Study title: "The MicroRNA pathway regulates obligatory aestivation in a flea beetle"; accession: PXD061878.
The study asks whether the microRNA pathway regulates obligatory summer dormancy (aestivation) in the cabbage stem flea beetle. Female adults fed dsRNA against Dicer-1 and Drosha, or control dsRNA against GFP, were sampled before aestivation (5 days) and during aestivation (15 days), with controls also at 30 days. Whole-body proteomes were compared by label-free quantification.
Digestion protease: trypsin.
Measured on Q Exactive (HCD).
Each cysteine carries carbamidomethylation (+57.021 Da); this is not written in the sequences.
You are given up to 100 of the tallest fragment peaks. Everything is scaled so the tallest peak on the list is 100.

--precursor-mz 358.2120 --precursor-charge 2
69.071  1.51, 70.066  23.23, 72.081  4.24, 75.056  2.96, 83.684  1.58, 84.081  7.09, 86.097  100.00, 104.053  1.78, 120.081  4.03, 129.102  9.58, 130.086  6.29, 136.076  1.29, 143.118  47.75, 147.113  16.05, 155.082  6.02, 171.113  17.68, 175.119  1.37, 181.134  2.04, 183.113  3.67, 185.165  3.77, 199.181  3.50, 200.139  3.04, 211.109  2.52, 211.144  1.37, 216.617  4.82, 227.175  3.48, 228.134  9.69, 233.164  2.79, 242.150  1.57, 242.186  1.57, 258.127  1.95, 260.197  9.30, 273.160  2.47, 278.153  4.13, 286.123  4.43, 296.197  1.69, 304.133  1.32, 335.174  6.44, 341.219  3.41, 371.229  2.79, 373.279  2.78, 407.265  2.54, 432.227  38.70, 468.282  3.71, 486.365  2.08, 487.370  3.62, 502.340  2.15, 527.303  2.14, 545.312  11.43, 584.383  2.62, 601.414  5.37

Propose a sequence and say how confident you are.
GIIPGMK [0.99]

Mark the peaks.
{"P immonium": 70.066, "K-NH3 immonium": 84.081, "L/I immonium": 86.097, "M immonium": 104.053, "y1-H2O+": 129.102, "y1-NH3+": 130.086, "a2+": 143.118, "y1+": 147.113, "int. PG": 155.082, "b2+": 171.113, "int. II-CO": 199.181, "int. IP": 211.144, "y4++": 216.617, "int. II": 227.175, "y5++": 273.160, "y2+": 278.153, "int. PGM": 286.123, "y3+": 335.174, "y4+": 432.227, "y5+": 545.312}

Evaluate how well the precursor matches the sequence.
Theory gives m/z 358.2122; the error is then -0.5 ppm.

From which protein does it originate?
Fructose-bisphosphate aldolase (PSYICH_LOCUS3347, A0A9P0G9X2), residues 102 to 108.

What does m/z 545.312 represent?
The peak at m/z 545.312 comes from y5+, that is, the last 5 residues (IPGMK), charge 1+.

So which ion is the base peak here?
At m/z 86.097: L/I immonium, corresponding to the immonium ion of leucine or isoleucine.